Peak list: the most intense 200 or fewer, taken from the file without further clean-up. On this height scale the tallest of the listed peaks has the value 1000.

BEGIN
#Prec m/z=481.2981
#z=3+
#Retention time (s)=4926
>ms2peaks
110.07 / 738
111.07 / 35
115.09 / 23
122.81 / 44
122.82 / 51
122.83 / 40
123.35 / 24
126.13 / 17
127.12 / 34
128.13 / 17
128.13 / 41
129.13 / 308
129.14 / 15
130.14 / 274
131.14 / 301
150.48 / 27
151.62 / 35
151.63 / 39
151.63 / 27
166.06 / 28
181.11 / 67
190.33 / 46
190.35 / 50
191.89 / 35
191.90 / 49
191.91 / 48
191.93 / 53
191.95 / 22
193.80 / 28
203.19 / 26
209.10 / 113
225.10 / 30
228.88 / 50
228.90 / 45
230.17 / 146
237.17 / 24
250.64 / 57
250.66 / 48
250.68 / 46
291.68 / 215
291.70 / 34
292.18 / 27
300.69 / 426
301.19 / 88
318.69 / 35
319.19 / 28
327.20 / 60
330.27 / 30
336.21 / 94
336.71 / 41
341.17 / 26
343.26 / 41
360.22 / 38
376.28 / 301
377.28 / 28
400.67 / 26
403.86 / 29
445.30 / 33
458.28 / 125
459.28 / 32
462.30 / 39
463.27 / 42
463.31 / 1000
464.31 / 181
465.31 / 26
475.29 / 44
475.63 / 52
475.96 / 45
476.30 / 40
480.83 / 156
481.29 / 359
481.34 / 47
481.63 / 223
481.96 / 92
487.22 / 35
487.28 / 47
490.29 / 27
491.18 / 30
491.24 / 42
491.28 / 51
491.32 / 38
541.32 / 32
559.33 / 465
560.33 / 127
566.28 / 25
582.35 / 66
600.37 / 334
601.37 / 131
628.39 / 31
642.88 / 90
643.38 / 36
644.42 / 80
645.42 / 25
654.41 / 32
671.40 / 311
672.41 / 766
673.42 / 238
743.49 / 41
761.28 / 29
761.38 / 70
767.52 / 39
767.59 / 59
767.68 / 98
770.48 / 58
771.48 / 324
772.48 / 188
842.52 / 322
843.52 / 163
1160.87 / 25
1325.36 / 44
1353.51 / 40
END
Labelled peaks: 463.31 [y2], 672.41 [b4], 110.07 [Imm-H], 559.33 [b3], 300.69 [y3++], 481.29 [precursor+++], 600.37 [y3], 771.48 [b5], 842.52 [b6], 671.40 [y4], 129.13 [reporter], 131.14 [reporter], 376.28 [y1], 130.14 [reporter], 673.42 [b4 isotope], 481.63 [precursor+++ isotope], 291.68 [y3-H2O++], 772.48 [b5 isotope], 464.31 [y2 isotope], 843.52 [b6 isotope], 230.17 [intact tag], 601.37 [y3 isotope], 560.33 [b3 isotope], 458.28 [b2], 209.10 [internal-AH], 336.21 [y4++], 481.96 [precursor+++ 2nd isotope], 301.19 [y3++ isotope], 644.42 [a4], 181.11 [internal-AH-CO], 582.35 [y3-H2O], 327.20 [y4-H2O++], 475.63 [precursor-NH3+++], 475.96 [precursor-NH3+++ isotope], 475.29 [precursor-H2O+++], 743.49 [a5], 343.26 [b1], 128.13 [reporter], 336.71 [y4++ isotope], 476.30 [precursor-NH3+++ 2nd isotope], 111.07 [Imm-H isotope], 127.12 [reporter], 445.30 [y2-H2O], 459.28 [b2 isotope], 541.32 [b3-H2O], 654.41 [b4-H2O], 225.10 [internal-HS], 377.28 [y1 isotope], 292.18 [y3-H2O++ isotope], 490.29 [b7++], 465.31 [y2 2nd isotope], 645.42 [a4 isotope], 128.13 [reporter], 126.13 [reporter], 129.14 [reporter]
Assignment: (tmt)-LDTLVAHSK(tmt) [0.99]
Monoisotopic mass: 1440.8706 Da
Mass error: +1.3 ppm
Backbone bonds with an ion: 8 of 8
Source protein: Polysaccharide biosynthesis protein (E6L36_10660, A0AB74IEN4)
Taxon: Lacticaseibacillus rhamnosus

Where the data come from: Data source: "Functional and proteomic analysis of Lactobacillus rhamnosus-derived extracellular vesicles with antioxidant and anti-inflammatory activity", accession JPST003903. Sample origin: Lacticaseibacillus rhamnosus. Sample conditions: strain: BS-Pro-8 (KCTC 15876BP); material: bacterial vesicles (extracellular vesicles and cell-derived vesicles, pooled); method: TMT 6-plex, nano-LC C18, Orbitrap Exploris 480; tmt channels: extracellular vesicles and cell-derived vesicles. The proteins were cleaved with trypsin. Fragmentation by HCD.